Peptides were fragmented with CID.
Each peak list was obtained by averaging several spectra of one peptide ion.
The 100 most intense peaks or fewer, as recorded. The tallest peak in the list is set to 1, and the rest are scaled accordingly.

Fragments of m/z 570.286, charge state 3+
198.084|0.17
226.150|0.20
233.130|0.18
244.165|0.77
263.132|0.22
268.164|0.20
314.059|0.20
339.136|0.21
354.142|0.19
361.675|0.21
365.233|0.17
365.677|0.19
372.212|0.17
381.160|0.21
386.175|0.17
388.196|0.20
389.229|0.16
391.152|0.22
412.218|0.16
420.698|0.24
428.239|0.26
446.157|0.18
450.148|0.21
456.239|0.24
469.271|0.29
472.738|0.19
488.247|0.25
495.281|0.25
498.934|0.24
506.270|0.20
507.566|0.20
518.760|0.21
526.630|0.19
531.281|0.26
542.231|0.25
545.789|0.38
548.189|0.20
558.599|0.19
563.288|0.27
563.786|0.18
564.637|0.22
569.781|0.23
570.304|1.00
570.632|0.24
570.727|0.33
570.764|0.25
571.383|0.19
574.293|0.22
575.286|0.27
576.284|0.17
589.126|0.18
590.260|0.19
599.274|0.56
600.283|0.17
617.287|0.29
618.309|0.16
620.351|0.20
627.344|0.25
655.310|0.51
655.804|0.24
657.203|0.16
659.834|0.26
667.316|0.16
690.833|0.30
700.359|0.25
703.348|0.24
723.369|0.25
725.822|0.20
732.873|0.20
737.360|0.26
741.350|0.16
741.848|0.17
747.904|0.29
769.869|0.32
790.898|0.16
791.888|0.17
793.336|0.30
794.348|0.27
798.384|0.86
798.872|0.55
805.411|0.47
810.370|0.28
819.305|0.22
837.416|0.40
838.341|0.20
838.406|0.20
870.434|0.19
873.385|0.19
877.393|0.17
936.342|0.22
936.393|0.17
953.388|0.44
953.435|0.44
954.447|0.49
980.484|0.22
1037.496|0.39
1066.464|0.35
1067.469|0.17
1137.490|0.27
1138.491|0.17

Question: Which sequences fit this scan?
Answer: IGGTALC[Carbamidomethyl]GAAHQNVDPK
Probability correct: 99%

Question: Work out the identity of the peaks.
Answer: 244.17 -> y2, 700.36 -> y6, 837.42 -> y7, 518.76 -> y10++, 655.31 -> y12++, 690.83 -> y13++, 741.35 -> y14++, 769.87 -> y15++, 798.38 -> y16++, 226.15 -> y2-H2O, 590.26 -> y11-NH3++, 617.29 -> b13-H2O++, 667.32 -> b14-NH3++, 655.80 -> y12++ isotope, 741.85 -> y14++ isotope, 798.87 -> y16++ isotope, 838.41 -> y7 isotope

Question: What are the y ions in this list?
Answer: y2, y6, y7, y10, y12, y13, y14, y15 and y16.

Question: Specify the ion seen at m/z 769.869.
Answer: You are looking at y15++ at m/z 769.869, which corresponds to the last 15 residues (GTALCGAAHQNVDPK), charge 2+.